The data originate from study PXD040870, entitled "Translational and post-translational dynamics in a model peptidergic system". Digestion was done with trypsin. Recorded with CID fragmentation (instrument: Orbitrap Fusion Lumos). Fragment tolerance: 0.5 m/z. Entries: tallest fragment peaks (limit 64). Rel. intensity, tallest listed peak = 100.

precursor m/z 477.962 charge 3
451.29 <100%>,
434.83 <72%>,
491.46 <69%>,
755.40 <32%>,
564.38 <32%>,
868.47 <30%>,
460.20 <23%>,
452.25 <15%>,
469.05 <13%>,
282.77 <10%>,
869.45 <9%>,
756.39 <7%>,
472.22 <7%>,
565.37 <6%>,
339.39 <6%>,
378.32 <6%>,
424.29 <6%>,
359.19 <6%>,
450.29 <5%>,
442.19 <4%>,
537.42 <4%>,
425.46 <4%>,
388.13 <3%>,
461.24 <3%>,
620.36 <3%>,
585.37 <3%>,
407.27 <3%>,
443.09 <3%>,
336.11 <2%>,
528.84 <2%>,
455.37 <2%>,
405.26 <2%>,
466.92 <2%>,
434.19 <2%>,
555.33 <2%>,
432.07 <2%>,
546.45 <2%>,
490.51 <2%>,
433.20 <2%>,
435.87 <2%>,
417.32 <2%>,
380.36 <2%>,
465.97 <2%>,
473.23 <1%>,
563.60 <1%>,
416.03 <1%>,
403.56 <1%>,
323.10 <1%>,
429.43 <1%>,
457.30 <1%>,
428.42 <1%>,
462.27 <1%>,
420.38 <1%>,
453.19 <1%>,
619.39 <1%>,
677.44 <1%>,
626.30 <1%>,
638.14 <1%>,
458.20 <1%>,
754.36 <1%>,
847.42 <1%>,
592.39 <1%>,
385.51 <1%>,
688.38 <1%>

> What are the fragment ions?
- y1 +K[TMTpro], 451.29
- y2 +I, 564.38
- y2(2+), 282.77
- y3(2+) +L, 339.39
- b4, 755.40
- b4(2+), 378.32
- b5 +L, 868.47
- b5(2+), 434.83
- b6(2+) +I, 491.46
- b2-H2O, 537.42
- y1 M+1, 452.25
- y2 M+1, 565.37
- b4 M+1, 756.39
- b5 M+1, 869.45

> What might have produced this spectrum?
#1 [TMTpro]-SYAELIK[TMTpro] | very high